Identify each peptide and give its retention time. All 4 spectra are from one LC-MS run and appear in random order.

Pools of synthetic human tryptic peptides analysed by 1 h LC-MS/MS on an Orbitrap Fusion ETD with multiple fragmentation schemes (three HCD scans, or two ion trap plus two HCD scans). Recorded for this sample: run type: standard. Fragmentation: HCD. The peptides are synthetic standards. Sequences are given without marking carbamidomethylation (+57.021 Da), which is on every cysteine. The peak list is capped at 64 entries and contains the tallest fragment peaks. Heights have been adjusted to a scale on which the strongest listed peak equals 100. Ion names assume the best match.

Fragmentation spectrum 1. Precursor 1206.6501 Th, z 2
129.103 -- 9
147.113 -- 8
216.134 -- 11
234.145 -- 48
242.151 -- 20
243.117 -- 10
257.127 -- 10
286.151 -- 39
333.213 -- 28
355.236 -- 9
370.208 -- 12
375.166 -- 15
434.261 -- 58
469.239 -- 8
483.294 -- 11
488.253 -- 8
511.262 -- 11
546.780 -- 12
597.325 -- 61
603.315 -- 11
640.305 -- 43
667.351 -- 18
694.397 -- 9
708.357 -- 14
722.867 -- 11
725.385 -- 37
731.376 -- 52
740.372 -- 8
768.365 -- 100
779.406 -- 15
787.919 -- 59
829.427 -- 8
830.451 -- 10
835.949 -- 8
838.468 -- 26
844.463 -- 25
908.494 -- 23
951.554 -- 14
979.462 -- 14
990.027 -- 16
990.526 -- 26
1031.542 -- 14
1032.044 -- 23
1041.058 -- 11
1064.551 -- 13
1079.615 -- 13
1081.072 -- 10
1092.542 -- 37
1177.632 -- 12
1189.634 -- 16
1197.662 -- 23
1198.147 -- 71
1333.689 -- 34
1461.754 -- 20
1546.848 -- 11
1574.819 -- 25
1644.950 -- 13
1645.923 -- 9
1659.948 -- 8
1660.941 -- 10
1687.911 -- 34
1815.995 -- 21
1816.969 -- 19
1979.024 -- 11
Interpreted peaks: {"147.113": "y1 +K", "234.145": "y2 +S", "333.213": "y3 +V", "434.261": "y4 +T", "597.325": "y5 +Y", "725.385": "y6 +Q", "838.468": "y7 +L", "951.554": "y8 +L", "1079.615": "y9 +Q", "1644.950": "y14", "286.151": "b2 +RE", "511.262": "b4 +PQ", "640.305": "b5 +E", "768.365": "b6 +Q", "979.462": "b8 +PN", "1092.542": "b9 +L", "603.315": "b10^2+ +L", "1333.689": "b11 +Q", "667.351": "b11^2+", "1461.754": "b12 +Q", "731.376": "b12^2+", "1574.819": "b13 +L", "787.919": "b13^2+", "1687.911": "b14 +L", "844.463": "b14^2+", "908.494": "b15^2+ +Q", "1979.024": "b16 +Y", "990.027": "b16^2+", "129.103": "y1-H2O", "216.134": "y2-H2O", "708.357": "y6-NH3", "722.867": "b12-NH3^2+", "779.406": "b13-NH3^2+", "835.949": "b14-NH3^2+", "1031.542": "b17-H2O^2+", "1032.044": "b17-NH3^2+", "1081.072": "b18-H2O^2+", "740.372": "a6", "1064.551": "a9", "1198.147": "p-NH3^2+", "242.151": "int. LQ", "257.127": "int. QQ", "355.236": "int. LLQ", "370.208": "int. LQQ", "483.294": "int. LLQQ", "990.526": "b16^2+ isotope"}
Interpretation: REPQEQPNLLQQLLQYTVSK (0.99)
Recorded at 58.0 min

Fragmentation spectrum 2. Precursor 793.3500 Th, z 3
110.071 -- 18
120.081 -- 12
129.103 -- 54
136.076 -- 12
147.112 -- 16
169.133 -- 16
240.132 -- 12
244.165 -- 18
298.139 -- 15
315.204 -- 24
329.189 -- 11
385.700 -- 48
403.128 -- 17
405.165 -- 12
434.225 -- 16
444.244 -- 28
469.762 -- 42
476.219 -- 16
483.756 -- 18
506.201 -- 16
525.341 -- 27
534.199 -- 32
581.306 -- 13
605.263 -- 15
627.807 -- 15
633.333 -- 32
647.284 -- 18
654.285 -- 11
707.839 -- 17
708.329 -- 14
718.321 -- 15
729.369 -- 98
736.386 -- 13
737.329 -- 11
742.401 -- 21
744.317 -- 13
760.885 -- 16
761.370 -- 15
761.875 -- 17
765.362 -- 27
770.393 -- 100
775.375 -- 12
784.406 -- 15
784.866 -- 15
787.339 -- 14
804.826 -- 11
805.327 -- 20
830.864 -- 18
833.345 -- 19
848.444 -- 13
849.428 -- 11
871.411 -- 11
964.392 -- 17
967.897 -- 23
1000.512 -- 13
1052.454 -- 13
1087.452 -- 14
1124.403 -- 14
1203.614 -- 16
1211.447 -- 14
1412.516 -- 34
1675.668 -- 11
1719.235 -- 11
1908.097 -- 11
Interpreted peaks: {"147.112": "y1 +K", "444.244": "y4 +PAE", "718.321": "y6 +CN", "833.345": "y7 +D", "964.392": "y8 +M", "1124.403": "y9 +C", "1211.447": "y10 +S", "1412.516": "y12 +SN", "804.826": "y14^2+ +PV", "633.333": "b5", "770.393": "b6 +H", "385.700": "b6^2+", "434.225": "b7^2+ +P", "483.756": "b8^2+ +V", "627.807": "b11^2+ +SNS", "830.864": "b14^2+ +CMD", "967.897": "b16^2+ +CN", "129.103": "y1-H2O", "849.428": "b7-H2O", "742.401": "a6", "787.339": "p-H2O^3+", "298.139": "int. PAE", "110.071": "imm. H", "120.081": "imm. F", "805.327": "y14^2+ isotope"}
Interpretation: DRTLFHPVSNSCMDCNPAEK (0.99)
Recorded at 29.2 min

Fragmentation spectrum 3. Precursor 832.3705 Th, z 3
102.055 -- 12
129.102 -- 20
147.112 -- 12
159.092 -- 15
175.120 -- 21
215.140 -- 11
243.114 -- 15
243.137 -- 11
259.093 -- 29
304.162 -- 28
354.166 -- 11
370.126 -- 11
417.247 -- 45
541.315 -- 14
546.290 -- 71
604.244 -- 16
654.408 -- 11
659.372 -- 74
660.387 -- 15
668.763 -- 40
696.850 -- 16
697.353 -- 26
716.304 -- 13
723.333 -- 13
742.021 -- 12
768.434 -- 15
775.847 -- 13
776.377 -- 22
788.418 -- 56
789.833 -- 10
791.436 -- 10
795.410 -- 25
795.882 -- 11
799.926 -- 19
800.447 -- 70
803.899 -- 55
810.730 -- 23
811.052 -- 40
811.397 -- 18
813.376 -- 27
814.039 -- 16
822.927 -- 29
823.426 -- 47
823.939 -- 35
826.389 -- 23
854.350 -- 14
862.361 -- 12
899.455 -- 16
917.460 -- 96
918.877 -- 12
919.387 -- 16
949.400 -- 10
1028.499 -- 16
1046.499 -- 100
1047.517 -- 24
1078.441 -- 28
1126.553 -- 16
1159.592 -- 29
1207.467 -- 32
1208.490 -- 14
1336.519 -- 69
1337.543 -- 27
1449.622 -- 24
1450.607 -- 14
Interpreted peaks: {"175.120": "y1 +R", "304.162": "y2 +E", "417.247": "y3 +L", "546.290": "y4 +E", "659.372": "y5 +L", "788.418": "y6 +E", "917.460": "y7 +E", "1046.499": "y8 +E", "1159.592": "y9 +L", "862.361": "b7", "949.400": "b8 +S", "1078.441": "b9 +E", "1207.467": "b10 +E", "604.244": "b10^2+", "1336.519": "b11 +E", "668.763": "b11^2+", "1449.622": "b12 +L", "789.833": "b13^2+ +E", "854.350": "b14^2+ +E", "918.877": "b15^2+ +E", "899.455": "y7-H2O", "1028.499": "y8-H2O", "716.304": "b12-H2O^2+", "215.140": "int. EL-CO", "243.137": "int. EL", "259.093": "int. EE", "102.055": "imm. E", "159.092": "imm. W", "919.387": "b15^2+ isotope"}
Interpretation: KSEWSDESEEELEEELELER (0.99)
Recorded at 42.6 min

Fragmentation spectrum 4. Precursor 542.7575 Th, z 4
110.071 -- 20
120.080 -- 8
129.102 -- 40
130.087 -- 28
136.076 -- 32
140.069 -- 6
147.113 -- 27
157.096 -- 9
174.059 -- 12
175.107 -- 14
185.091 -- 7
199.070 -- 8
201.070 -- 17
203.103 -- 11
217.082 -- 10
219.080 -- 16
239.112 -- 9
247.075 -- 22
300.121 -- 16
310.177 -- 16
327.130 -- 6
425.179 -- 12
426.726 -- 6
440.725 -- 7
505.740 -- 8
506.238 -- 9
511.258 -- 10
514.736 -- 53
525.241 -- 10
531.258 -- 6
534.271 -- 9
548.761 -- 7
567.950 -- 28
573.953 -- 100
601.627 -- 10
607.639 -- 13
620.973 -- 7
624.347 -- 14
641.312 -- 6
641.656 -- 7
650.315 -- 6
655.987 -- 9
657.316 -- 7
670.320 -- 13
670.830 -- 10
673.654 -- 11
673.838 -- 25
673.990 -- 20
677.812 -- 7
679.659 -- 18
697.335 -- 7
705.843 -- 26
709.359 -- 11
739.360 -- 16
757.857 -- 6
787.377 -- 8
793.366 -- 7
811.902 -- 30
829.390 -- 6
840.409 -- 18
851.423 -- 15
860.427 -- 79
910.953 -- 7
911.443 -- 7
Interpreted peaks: {"147.113": "y1 +K", "310.177": "y2 +Y", "739.360": "y7", "840.409": "y8 +T", "811.902": "y15^2+", "860.427": "y16^2+ +P", "573.953": "y16^3+", "910.953": "y17^2+ +T", "607.639": "y17^3+", "641.312": "y18^3+ +T", "679.659": "y19^3+ +D", "247.075": "b2 +MD", "129.102": "y1-H2O", "130.087": "y1-NH3", "851.423": "y16-H2O^2+", "219.080": "a2", "175.107": "int. TT-CO", "185.091": "int. TT-H2O", "199.070": "int. DT-H2O", "203.103": "int. TT", "217.082": "int. DT", "239.112": "int. HT", "110.071": "imm. H", "136.076": "imm. Y"}
Interpretation: MDTTPPARYASHTDTAAAYK (0.99)
Recorded at 22.3 min